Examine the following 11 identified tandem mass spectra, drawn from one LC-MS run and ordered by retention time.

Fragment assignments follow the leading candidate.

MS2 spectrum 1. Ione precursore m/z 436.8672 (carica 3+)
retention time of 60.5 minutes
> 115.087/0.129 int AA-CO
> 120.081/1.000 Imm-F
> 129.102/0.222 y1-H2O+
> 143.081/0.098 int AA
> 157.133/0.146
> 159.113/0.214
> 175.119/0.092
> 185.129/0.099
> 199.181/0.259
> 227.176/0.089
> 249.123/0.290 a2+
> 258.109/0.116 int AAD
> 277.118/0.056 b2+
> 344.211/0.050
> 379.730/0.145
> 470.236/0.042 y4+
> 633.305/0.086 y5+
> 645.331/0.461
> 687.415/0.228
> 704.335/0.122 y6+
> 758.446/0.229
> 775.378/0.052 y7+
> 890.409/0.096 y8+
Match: FEAADAAYHADK, probability 0.99
Elemental formula: C58H81N15O20 | Precursor neutral mass: 1307.580 Da

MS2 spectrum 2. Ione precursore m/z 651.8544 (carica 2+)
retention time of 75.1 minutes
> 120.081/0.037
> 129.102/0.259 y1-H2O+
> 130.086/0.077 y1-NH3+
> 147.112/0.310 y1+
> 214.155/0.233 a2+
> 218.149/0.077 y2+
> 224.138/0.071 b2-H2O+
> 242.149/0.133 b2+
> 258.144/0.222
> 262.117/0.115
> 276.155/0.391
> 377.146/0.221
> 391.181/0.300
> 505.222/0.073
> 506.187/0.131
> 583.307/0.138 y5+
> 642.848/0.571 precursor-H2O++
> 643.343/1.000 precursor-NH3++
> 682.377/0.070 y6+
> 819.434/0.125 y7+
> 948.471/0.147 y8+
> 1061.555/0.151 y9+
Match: QLIEHVYTTAK, probability 0.99
Elemental formula: C59H95N15O18 | Precursor neutral mass: 1301.694 Da

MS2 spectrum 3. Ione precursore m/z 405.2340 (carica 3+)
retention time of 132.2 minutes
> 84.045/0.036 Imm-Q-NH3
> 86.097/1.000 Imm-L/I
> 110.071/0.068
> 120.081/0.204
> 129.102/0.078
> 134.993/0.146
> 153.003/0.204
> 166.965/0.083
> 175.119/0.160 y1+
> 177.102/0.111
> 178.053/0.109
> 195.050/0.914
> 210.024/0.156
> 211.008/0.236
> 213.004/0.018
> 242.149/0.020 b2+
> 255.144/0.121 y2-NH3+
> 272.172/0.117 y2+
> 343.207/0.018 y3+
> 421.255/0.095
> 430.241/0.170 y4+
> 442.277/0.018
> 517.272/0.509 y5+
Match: QLAASLLSSAPR, probability 0.99
Elemental formula: C52H92N16O17 | Precursor neutral mass: 1212.680 Da

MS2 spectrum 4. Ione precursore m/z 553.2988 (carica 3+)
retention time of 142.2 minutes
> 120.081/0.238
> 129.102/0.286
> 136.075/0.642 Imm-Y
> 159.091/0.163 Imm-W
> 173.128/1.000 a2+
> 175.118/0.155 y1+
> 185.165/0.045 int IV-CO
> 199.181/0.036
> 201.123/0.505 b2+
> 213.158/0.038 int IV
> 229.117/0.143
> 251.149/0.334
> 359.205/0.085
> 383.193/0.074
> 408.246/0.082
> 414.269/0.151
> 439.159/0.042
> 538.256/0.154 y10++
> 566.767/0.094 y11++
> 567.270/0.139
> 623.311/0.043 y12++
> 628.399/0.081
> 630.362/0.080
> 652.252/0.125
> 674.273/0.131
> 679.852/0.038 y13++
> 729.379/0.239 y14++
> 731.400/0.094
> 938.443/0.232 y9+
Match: SIVLIGHGSGAYWAAR, probability 0.90
Elemental formula: C76H116N22O20 | Precursor neutral mass: 1656.875 Da

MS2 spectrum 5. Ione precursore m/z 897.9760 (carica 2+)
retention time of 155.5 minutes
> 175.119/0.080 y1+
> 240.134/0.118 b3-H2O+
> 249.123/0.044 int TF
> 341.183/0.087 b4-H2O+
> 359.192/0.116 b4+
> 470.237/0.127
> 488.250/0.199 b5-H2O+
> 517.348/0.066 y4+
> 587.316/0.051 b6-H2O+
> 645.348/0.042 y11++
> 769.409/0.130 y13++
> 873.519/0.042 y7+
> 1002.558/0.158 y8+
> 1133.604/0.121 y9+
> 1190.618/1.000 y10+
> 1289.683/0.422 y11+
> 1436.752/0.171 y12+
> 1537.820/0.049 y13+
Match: GTVTFVGMEENITIKR, probability 0.99
Elemental formula: C78H131N21O25S | Precursor neutral mass: 1793.937 Da

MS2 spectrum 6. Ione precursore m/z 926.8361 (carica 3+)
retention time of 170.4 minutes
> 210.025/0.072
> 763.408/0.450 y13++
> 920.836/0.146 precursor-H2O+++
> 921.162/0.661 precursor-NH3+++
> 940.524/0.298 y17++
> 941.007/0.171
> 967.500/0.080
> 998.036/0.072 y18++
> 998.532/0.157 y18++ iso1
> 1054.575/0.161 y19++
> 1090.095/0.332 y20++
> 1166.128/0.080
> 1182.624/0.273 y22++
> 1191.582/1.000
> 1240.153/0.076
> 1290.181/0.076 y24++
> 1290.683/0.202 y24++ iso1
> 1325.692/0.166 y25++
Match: KATNGQALDLAAVEREQPLVPSFAPR, probability 0.90
Elemental formula: C122H200N36O38 | Precursor neutral mass: 2777.486 Da

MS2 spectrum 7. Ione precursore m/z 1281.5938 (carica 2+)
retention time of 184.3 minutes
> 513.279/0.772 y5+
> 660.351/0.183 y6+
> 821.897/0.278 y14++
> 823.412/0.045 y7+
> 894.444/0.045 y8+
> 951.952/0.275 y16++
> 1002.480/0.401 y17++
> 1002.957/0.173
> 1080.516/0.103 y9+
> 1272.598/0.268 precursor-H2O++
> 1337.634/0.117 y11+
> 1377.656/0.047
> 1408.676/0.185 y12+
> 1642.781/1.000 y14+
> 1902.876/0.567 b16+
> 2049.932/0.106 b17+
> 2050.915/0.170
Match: VTGWDTPYPHAQEWAYFPGPSR, probability 0.90
Elemental formula: C121H160N30O33 | Precursor neutral mass: 2561.173 Da

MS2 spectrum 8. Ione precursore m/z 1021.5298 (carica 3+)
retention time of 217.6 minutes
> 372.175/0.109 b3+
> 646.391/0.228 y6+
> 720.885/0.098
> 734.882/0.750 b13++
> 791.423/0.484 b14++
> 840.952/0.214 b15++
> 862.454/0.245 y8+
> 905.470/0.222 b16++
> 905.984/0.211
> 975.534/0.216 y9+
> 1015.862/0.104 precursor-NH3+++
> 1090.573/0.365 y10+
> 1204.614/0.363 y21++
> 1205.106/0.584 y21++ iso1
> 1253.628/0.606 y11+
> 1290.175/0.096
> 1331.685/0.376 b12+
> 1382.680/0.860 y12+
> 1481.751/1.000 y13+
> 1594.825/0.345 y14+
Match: IEELGIHTNPNLHLVEYDLTDLSASIR, probability 0.90
Elemental formula: C135H216N36O45 | Precursor neutral mass: 3061.568 Da

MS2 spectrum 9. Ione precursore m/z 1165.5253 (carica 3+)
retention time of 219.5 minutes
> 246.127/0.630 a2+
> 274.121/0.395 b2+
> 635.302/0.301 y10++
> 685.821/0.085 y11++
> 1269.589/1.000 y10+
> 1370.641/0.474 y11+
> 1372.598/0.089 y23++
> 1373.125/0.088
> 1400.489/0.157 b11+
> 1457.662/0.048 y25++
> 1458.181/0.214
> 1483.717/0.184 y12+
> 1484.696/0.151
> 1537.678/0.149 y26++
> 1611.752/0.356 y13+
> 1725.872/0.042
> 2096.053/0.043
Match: C[+57.0215]IFC[+57.0215]GLC[+57.0215]EEAC[+57.0215]PTTAIQLTPDFEMAEFKR, probability 0.90
Elemental formula: C150H232N38O48S5 | Precursor neutral mass: 3493.554 Da

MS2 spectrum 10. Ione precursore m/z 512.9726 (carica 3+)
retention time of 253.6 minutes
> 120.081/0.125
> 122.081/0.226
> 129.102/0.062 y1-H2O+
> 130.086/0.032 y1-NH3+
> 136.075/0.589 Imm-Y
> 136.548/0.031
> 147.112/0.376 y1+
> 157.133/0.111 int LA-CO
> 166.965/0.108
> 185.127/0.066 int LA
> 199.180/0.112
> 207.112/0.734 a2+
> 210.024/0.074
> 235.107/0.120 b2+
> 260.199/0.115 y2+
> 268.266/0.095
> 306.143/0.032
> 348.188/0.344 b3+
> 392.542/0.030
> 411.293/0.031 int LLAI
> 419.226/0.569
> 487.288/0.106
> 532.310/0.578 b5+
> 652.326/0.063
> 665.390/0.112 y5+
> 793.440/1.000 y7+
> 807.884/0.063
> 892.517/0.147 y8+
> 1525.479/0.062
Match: AYLLAIVGAEYILK, probability 0.98
Elemental formula: C75H121N15O19 | Precursor neutral mass: 1535.896 Da

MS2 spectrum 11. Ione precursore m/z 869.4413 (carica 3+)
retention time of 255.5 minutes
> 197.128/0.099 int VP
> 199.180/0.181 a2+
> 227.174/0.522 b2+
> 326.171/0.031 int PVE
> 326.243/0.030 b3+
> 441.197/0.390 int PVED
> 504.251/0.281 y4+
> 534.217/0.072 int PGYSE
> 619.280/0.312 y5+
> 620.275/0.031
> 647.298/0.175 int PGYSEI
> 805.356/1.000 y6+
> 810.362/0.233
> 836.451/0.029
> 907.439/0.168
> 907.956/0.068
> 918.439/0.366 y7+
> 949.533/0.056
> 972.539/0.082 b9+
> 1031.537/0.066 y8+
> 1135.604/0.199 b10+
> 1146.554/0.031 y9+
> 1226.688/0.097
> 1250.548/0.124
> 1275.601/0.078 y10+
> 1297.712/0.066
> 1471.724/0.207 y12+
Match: ILVPGYSEIYPVEDLIWDNTNR, probability 0.99
Elemental formula: C120H180N28O37 | Precursor neutral mass: 2605.302 Da

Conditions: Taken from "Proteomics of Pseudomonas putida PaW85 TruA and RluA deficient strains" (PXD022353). The sample was sourced from Pseudomonas putida KT2440. The peptides come from proteins digested with trypsin. These spectra were measured on LTQ Orbitrap XL.